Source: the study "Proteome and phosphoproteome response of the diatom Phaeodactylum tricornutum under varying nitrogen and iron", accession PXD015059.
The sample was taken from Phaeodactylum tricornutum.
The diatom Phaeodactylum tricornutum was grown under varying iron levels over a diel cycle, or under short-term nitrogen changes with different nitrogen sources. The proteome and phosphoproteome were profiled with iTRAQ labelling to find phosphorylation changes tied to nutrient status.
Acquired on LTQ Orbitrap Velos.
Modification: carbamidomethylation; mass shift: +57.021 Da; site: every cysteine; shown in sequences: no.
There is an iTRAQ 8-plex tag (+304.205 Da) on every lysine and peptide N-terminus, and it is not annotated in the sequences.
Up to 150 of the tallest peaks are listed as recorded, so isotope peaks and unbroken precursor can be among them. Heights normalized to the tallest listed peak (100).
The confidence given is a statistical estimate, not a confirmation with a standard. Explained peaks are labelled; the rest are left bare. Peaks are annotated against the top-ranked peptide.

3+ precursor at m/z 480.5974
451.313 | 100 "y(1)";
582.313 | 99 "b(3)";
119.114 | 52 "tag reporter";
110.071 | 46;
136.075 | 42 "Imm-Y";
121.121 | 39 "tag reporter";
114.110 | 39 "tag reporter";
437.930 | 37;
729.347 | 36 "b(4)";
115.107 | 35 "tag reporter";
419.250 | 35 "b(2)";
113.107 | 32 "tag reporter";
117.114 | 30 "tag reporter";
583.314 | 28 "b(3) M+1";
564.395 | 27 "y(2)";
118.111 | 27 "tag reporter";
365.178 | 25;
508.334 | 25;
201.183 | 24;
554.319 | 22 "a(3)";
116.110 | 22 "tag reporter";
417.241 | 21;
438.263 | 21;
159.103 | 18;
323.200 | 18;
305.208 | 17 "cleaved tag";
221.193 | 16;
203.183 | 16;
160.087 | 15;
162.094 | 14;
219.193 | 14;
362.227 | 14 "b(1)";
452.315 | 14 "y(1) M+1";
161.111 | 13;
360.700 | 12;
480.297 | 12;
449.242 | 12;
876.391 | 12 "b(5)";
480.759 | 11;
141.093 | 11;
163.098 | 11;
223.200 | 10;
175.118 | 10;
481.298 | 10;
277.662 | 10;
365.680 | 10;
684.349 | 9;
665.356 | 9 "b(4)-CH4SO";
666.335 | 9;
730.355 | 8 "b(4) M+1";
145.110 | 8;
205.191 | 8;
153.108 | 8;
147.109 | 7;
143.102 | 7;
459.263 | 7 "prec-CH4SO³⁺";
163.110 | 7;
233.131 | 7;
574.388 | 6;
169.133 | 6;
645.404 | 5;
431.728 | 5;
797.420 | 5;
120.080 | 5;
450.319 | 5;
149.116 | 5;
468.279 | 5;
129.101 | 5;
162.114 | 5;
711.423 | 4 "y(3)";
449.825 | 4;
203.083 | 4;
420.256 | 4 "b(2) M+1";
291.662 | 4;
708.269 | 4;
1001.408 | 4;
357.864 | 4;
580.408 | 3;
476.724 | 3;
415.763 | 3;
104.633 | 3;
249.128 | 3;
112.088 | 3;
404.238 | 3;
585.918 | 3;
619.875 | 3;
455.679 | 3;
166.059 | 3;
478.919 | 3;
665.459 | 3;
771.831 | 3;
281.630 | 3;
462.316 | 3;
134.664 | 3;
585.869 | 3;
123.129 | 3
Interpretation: GGYM(ox)M(ox)IK
Estimated probability: 0.99
Alternatives: none close
Formula: C49[13C]14H106N14[15N]2O17S2 | Calculated mass: 1438.7774 Da | Precursor error: -4.9 ppm | Explained intensity: 54% | Bonds covered: 6 of 6 | Order not shown by the fragments: none